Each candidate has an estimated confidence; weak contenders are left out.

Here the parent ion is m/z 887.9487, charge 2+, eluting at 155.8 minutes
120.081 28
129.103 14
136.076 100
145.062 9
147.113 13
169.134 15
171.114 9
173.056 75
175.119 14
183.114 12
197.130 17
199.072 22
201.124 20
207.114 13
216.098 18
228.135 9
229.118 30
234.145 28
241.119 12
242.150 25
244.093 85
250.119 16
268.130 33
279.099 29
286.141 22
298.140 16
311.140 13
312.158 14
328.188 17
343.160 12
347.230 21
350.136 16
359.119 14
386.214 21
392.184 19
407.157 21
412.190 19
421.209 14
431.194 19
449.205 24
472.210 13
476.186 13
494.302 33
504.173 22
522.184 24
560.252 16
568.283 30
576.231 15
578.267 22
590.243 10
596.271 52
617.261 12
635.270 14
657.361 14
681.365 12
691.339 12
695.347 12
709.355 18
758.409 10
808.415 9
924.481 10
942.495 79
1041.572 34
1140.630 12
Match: DGAYDLVVPSTYFISK
Reliability: 99%
Precursor mass error: +0.2 ppm
Intensity explained: 72%
Backbone bonds with an ion: 13 of 15
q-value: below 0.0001
Protein: Putrescine-binding periplasmic protein (potD, B4EYH9)
Organism: Proteus mirabilis
Precursor neutral mass: 1773.883 Da
Stretches of unproven order: D1-G2, P9-S10
Identified fragments: {"120.081": "imm F", "129.103": "y1-H2O", "136.076": "imm Y", "145.062": "a2", "147.113": "y1", "169.134": "int VP-CO", "173.056": "b2", "183.114": "int IS-H2O", "197.130": "int VP", "201.124": "int IS", "216.098": "a3", "229.118": "int DL", "234.145": "y2", "244.093": "b3", "268.130": "int PST-H2O", "279.099": "int YD", "286.141": "int PST", "311.140": "int YF", "328.188": "int DLV", "347.230": "y3", "350.136": "int AYD", "392.184": "int YDL", "407.157": "b4", "412.190": "int TYF", "449.205": "int PSTY", "494.302": "y4", "504.173": "b5-H2O", "522.184": "b5", "596.271": "int PSTYF", "617.261": "b6-H2O", "635.270": "b6", "657.361": "y5", "709.355": "int PSTYFI", "758.409": "y6", "924.481": "y8-H2O", "942.495": "y8", "1041.572": "y9", "1140.630": "y10"}

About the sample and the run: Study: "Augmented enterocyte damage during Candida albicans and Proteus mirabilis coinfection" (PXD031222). Species listed for the study: Candida albicans and Proteus mirabilis HI4320. Recorded for this sample: strain: HI4320; medium: KBM cell culture medium; treatment: none (unconditioned medium); time: 5 h. Enzyme used for proteolysis: trypsin. Data were collected on Q Exactive HF.